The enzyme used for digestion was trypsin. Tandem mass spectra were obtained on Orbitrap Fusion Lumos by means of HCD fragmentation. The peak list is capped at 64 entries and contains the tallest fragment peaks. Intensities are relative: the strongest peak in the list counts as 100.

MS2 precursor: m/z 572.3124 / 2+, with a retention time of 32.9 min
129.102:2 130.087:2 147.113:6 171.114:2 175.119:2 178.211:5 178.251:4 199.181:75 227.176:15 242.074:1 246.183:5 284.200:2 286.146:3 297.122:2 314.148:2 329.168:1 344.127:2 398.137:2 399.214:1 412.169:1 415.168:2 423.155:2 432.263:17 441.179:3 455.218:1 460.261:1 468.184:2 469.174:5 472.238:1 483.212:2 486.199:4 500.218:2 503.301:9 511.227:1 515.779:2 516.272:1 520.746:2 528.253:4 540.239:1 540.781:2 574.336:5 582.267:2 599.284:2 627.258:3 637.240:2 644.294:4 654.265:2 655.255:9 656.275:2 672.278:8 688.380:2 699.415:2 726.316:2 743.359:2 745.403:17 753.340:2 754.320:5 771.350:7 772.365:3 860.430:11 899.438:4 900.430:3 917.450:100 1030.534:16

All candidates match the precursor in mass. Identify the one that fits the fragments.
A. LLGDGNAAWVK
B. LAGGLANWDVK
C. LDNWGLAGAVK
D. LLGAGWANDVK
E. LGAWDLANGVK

A - LLGDGNAAWVK. Ion matches (b and y): 13 for A, 4 for B, 4 for C, 8 for D and 5 for E.

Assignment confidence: 0.99
Ions assigned:
147.113 y1 +K
246.183 y2 +V
432.263 y3 +W
503.301 y4 +A
574.336 y5 +A
688.380 y6 +N
745.403 y7 +G
860.430 y8 +D
917.450 y9 +G
1030.534 y10 +L
515.779 y10++
227.176 b2 +LL
284.200 b3 +G
129.102 y1-H2O
130.087 y1-NH3
899.438 y9-H2O
900.430 y9-NH3
199.181 a2
171.114 int(LG)
314.148 int(GNAA)